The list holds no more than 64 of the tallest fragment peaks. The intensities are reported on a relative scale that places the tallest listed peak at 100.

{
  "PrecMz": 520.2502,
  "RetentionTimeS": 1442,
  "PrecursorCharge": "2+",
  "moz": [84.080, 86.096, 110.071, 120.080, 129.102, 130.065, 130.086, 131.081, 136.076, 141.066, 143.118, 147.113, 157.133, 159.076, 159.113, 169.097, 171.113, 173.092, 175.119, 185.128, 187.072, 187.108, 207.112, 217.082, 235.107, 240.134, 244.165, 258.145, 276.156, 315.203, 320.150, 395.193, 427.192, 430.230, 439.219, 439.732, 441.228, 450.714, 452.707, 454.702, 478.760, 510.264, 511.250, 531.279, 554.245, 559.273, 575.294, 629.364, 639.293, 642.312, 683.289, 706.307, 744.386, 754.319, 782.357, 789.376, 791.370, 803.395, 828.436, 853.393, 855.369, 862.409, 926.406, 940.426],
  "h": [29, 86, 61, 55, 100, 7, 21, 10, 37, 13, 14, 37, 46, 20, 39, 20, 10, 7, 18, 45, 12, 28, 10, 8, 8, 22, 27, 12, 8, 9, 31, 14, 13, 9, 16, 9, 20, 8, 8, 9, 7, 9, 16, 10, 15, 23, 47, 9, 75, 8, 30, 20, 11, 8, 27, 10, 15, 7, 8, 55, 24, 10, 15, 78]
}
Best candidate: VSAVEDYEK
Match confidence: 99%
Competing matches: none in contention
Mods: none
Elemental formula: C45H70N10O18
Calculated mass: 1038.4870 Da
Backbone bonds with an ion: 8 of 8
Stretches of unproven order: none
Ion assignments: {"imm(K-NH3)": 84.080, "y1-H2O": 129.102, "y1-NH3": 130.086, "imm(Y)": 136.076, "y1": 147.113, "a2": 159.113, "b2-H2O": 169.097, "b2": 187.108, "b3-H2O": 240.134, "b3": 258.145, "y2": 276.156, "y3": 439.219, "p-H2O++": 511.250, "y4": 554.245, "y5": 683.289, "y6": 782.357, "y7": 853.393, "y8": 940.426}
Probably co-isolated: ADFM(+15.99)EDAPK [z=2] - b2 187.072, y2 244.165, y3 315.203, y4 430.230, y5 559.273, y6 706.307

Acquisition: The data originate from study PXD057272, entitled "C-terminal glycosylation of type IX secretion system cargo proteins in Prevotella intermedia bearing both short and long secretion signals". The analysed material came from Prevotella intermedia ATCC 25611 = DSM 20706. Sample conditions: strain: ATCC 25611; medium: brain-heart infusion and tryptic soy broth with hemin, vitamin K and cysteine; time: 24 h growth. The protein sample was treated with trypsin for digestion. The mass spectrometer used for acquisition was Orbitrap Fusion Lumos.